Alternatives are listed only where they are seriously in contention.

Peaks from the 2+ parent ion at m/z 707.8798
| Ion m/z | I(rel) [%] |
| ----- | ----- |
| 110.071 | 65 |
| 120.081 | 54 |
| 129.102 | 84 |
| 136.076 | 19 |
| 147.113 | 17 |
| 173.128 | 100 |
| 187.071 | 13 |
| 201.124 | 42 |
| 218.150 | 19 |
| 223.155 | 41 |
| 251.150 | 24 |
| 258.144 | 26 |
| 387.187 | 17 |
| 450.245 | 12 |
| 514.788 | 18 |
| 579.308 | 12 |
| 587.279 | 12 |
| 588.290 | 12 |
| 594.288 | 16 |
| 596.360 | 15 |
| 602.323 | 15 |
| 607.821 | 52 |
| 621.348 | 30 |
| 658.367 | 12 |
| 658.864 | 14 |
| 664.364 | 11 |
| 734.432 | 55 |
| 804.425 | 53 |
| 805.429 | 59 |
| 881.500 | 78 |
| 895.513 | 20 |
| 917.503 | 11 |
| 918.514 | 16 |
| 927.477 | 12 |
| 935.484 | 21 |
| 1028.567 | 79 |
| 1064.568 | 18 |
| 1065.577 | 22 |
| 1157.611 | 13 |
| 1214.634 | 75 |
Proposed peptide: SLGEFFLNRFGK (99%)
Modifications: none
Monoisotopic mass: 1413.7405 Da
Matched intensity: 61%
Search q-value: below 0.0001
Source protein: UDP-galactopyranose mutase (Amuc_1072, B2UR13)
Residues: 132-143
Neutral mass: 1413.745 Da
Residues the ladder does not order: N8-G11
Peaks accounted for: 120.08 -> imm. F, 129.10 -> y1-H2O, 147.11 -> y1, 173.13 -> a2, 187.07 -> internal GE, 201.12 -> b2, 258.14 -> b3, 387.19 -> b4, 514.79 -> y8++, 579.31 -> y9++, 607.82 -> y10++, 621.35 -> y5, 664.36 -> y11++, 734.43 -> y6, 881.50 -> y7, 1028.57 -> y8, 1157.61 -> y9, 1214.63 -> y10

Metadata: Source organism: Akkermansia muciniphila ATCC BAA-835. Recorded for this sample: strain: MucT (ATCC BAA-835); material: cells; medium: basal medium; treatment: vehicle control; time: 12 h. Digestion of the proteins employed trypsin. Spectra were acquired by HCD fragmentation; the instrument was Orbitrap Exploris 480.